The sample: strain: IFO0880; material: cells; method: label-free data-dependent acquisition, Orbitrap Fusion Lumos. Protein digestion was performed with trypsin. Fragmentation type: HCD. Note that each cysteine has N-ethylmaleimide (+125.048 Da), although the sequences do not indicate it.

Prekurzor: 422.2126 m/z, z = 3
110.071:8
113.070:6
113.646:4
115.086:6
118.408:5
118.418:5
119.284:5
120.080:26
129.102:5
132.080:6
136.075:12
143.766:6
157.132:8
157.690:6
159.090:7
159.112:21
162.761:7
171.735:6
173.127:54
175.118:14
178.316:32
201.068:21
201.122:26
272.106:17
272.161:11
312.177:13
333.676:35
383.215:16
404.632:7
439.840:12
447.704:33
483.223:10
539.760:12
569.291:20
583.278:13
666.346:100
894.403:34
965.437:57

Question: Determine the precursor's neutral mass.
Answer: Evaluating 3 × (m/z − 1.00728) gives 1263.616 Da.

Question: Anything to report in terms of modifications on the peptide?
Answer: No.

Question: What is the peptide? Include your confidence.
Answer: VSLACPWAHR (prob. 0.99)

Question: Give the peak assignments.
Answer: y1 175.118, y2 312.177, y3 383.215, y4 569.291, y5 666.346, y5(2+) 333.676, y6 894.403, y6(2+) 447.704, y7 965.437, y7(2+) 483.223, y8(2+) 539.760, y9(2+) 583.278, a2 159.112, internal SL-CO 173.127, internal SL 201.122, internal SLA 272.161, Imm-H 110.071, Imm-W 159.090

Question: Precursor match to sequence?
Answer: theoretical_mz=422.2134; error=-1.8 ppm.

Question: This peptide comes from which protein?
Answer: Glutathione S-transferase omega-like 2 (B0I71DRAFT_133492, A0A1D8N8K8, Yarrowia lipolytica), residues 80 to 89 (other genes whose proteins hold it: 3).